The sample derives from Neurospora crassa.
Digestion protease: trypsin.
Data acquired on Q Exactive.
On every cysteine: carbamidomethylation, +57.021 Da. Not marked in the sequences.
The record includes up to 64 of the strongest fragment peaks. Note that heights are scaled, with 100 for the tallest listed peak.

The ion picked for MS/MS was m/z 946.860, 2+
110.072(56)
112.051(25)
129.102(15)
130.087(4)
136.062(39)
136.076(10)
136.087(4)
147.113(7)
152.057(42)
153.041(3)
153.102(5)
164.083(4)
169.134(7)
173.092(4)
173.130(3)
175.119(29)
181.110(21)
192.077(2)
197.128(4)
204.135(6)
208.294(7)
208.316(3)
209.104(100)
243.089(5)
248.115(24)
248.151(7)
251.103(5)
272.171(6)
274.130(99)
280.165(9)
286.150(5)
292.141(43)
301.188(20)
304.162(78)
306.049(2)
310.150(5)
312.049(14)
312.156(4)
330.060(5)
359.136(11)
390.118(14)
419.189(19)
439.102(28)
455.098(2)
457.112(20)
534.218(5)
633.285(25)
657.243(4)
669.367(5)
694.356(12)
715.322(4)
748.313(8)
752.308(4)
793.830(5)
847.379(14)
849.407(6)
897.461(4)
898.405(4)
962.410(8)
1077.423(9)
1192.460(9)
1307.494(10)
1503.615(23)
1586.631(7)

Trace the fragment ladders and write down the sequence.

Converting the precursor at m/z 946.860 (2+) to neutral mass gives 1891.705 Da.

Start at 19.018 (water plus a proton) and follow the y series from the C-terminus:
y1 175.119: +156.101 = R
y2 304.162: +129.043 = E
y3 419.189: +115.027 = D
y4 534.218: +115.029 = D
y5 633.285: +99.067 = V
y6 748.313: +115.028 = D
y7 847.379: +99.066 = V
y8 962.410: +115.031 = D
y10 1192.460: +230.050 = a mass that would fit D + D
y11 1307.494: +115.034 = D
y13 1503.615: +196.121 = perhaps P + V (order unknown)
From the final y ion to the whole peptide (MH+): 389.10 = residues not identified by this step

b ions: N-terminus first, starting mass one proton (1.007):
b2 209.104: +208.097 = perhaps A + H (order unknown)
b3 390.118: +181.014 = T(+79.97)

These singly charged ions give only part of the sequence: {208.097}T(ph){196.121}D{230.050}DVDVDDER.

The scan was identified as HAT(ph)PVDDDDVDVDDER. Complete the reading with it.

208.097: HA, 208.096 by calculation
196.121: PV, 196.121 by calculation
230.050: DD, 230.054 by calculation
Its calculated mass is 1891.711 Da, and the precursor gives 1891.705.

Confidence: 99%
Peak labels:
| m/z | ion |
|---|---|
| 110.072 | H immonium |
| 169.134 | internal PV-CO |
| 175.119 | y1+ |
| 181.110 | a2+ |
| 197.128 | internal PV |
| 209.104 | b2+ |
| 286.150 | y2-H2O+ |
| 292.141 | b3-H3PO4+ |
| 304.162 | y2+ |
| 312.156 | internal PVD |
| 390.118 | b3+ |
| 419.189 | y3+ |
| 534.218 | y4+ |
| 633.285 | y5+ |
| 748.313 | y6+ |
| 752.308 | y13++ |
| 793.830 | y14-H3PO4++ |
| 847.379 | y7+ |
| 962.410 | y8+ |
| 1192.460 | y10+ |
| 1307.494 | y11+ |
| 1503.615 | y13+ |